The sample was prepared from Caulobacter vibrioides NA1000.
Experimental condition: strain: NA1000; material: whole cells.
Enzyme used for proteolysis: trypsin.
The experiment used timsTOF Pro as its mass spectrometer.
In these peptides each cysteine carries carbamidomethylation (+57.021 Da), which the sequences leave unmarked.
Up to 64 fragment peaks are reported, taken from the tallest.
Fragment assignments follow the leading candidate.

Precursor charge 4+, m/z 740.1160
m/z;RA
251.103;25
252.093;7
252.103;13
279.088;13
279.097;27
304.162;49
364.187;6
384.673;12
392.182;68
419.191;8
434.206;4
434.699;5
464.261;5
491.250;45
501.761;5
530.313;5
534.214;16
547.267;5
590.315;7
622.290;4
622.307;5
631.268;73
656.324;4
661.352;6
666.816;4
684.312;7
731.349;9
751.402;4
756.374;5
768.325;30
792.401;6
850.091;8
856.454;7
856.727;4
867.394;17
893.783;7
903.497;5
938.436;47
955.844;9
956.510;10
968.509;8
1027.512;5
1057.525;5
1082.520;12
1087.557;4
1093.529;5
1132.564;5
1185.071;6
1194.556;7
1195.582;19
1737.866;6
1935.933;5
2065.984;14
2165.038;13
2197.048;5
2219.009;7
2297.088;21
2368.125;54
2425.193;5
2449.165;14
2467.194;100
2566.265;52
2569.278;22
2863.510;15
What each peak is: y2 +ER = 304.162; y3 +D = 419.191; y4 +D = 534.214; y5 +P = 631.268; y6 +H = 768.325; y6++ = 384.673; y7 +V = 867.394; y7++ = 434.206; y8 +A = 938.436; y11 +TGV = 1195.582; y13++ +GD = 684.312; y21 = 2297.088; y22 +A = 2368.125; y23 +V = 2467.194; y24 +V = 2566.265; y25+++ +I = 893.783; b2 +DY = 279.097; b3 +I = 392.182; b4 +V = 491.250; b5 +V = 590.315; b6 +A = 661.352; y23-H2O = 2449.165; b9-NH3++ = 501.761; a2 = 251.103; a3 = 364.187
Assignment: DYIVVATTRPETMLGDTGVAVHPDDER
Match confidence: 0.99
Theoretical neutral mass: 2956.4237 Da; Precursor mass error: +3.8 ppm; Explained intensity: 72%; Bonds covered: 14 of 26; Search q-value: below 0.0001; Protein: Valine--tRNA ligase (valS, Q9A8N3); Protein positions: 230-256; Species: Caulobacter vibrioides